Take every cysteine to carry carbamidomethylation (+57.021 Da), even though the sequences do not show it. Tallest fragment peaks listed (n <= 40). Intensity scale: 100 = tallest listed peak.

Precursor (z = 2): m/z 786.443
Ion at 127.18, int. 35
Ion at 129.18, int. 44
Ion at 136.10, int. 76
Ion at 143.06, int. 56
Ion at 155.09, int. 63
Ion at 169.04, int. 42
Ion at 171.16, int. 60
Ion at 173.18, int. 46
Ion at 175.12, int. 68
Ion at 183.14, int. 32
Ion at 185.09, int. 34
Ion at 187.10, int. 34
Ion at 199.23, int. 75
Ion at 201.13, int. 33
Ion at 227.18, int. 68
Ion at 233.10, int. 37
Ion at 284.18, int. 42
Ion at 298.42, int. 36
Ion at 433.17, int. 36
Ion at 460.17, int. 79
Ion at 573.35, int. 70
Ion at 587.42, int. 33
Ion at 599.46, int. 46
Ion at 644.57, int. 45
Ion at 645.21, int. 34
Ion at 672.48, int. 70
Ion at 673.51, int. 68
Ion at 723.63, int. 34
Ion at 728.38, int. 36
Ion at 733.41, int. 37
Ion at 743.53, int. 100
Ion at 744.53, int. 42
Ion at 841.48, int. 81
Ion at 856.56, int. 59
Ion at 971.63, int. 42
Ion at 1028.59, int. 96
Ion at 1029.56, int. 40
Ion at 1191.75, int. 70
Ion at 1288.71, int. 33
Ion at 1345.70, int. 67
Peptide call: ILGPYGDLAVLGVER
Estimated confidence: secure
Next best: none found
Monoisotopic mass: 1570.8719 Da; Share of listed intensity explained: 52%; Bonds covered: 11 of 14; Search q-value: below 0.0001; From protein: Acyl-CoA dehydrogenase (MSMEG_4118, A0QZR2); Protein positions: 359-373; Species: Mycolicibacterium smegmatis; Residues the ladder does not order: G12-E14
Assignments: 136.10 Y immonium, 175.12 y_1, 199.23 a_2, 227.18 b_2, 284.18 b_3, 460.17 y_4, 573.35 y_5, 672.48 y_6, 743.53 y_7, 744.53 y_7 M+1, 856.56 y_8, 971.63 y_9, 1028.59 y_10, 1029.56 y_10 M+1, 1191.75 y_11, 1288.71 y_12, 1345.70 y_13

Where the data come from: This one is from Mycolicibacterium smegmatis. The protease here was trypsin. MS/MS acquired on Orbitrap Fusion. Expect fragment mass errors of up to 0.5 m/z.